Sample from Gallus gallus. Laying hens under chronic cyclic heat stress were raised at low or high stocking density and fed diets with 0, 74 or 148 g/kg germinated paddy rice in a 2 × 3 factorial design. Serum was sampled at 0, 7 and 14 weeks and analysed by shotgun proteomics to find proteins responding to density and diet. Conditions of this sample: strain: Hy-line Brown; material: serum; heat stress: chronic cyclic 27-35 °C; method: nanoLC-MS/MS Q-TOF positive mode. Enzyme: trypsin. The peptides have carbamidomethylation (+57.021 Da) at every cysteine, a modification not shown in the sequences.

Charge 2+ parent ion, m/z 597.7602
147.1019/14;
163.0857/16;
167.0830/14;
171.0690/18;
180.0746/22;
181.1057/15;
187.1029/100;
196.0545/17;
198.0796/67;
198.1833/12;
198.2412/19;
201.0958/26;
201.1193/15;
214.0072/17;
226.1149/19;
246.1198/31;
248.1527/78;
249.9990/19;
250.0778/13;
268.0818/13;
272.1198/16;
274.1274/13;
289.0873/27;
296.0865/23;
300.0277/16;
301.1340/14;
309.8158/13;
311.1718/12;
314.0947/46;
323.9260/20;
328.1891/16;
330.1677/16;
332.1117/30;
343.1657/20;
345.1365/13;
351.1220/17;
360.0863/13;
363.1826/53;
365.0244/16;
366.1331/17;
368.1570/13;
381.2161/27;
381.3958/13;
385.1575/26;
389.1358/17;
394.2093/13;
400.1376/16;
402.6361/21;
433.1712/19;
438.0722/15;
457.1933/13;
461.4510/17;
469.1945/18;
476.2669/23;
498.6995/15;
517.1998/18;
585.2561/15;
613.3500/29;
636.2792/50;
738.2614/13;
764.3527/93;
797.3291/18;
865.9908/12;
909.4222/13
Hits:
1. ESDVGACLDTK (99%)
Theoretical neutral mass: 1193.5234 Da | Error: -14.7 ppm | Explained intensity: 27% | Bonds covered: 6 of 10 | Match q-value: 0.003 | Neutral mass: 1193.506 Da | Order not fixed by the main ion series: E1-D3, G5-A6, T10-K11
Labelled peaks:
m/z 764.3527: y7
m/z 248.1527: y2
m/z 363.1826: y3
m/z 636.2792: y5
m/z 314.0947: b3-H2O
m/z 332.1117: b3
m/z 476.2669: y4
m/z 272.1198: int. DVG
m/z 330.1677: int. LDT